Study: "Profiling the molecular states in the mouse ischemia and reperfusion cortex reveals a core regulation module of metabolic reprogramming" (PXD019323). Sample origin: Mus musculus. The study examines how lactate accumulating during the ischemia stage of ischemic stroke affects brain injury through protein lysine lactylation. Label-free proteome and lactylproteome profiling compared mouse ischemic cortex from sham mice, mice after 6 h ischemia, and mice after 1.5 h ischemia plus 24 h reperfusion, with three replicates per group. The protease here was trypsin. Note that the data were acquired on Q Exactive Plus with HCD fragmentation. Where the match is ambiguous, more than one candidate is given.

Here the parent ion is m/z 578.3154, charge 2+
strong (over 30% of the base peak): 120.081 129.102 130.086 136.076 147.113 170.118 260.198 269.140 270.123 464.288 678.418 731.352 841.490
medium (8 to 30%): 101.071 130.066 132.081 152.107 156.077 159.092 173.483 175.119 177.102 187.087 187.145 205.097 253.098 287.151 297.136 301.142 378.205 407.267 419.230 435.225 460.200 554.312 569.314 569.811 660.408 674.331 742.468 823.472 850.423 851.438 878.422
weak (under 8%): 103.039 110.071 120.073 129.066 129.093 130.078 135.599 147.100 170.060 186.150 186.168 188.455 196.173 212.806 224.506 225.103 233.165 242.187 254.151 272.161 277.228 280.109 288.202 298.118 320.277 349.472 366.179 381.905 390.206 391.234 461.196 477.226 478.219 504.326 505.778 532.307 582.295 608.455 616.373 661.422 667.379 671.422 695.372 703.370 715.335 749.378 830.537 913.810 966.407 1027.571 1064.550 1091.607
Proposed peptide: QWYK[hydroxyisobutyryl]GFLK
Match confidence: more likely than not
Other contenders: QWYK[hydroxyisobutyryl]GFIK (less likely)
Mass alone cannot separate the I and L versions.
Neutral mass: 1154.616 Da
Assigned peaks, taking the likeliest candidate: {"147.113": "y1", "260.198": "y2", "407.267": "y3", "464.288": "y4", "678.418": "y5", "841.490": "y6", "1027.571": "y7", "129.102": "y1-H2O", "130.086": "y1-NH3", "242.187": "y2-H2O", "505.778": "y7-NH3^2", "297.136": "b2-H2O", "298.118": "b2-NH3", "460.200": "b3-H2O", "674.331": "b4-H2O", "731.352": "b5-H2O", "366.179": "b5-H2O^2", "878.422": "b6-H2O", "101.071": "a1", "287.151": "a2", "569.314": "parent-H2O^2", "177.102": "GF-CO internal", "205.097": "GF internal", "272.161": "K[hydroxyisobutyryl]G internal", "378.205": "YK[hydroxyisobutyryl] internal", "419.230": "K[hydroxyisobutyryl]GF internal", "435.225": "YK[hydroxyisobutyryl]G internal", "582.295": "YK[hydroxyisobutyryl]GF internal", "120.081": "immonium F", "136.076": "immonium Y", "159.092": "immonium W"}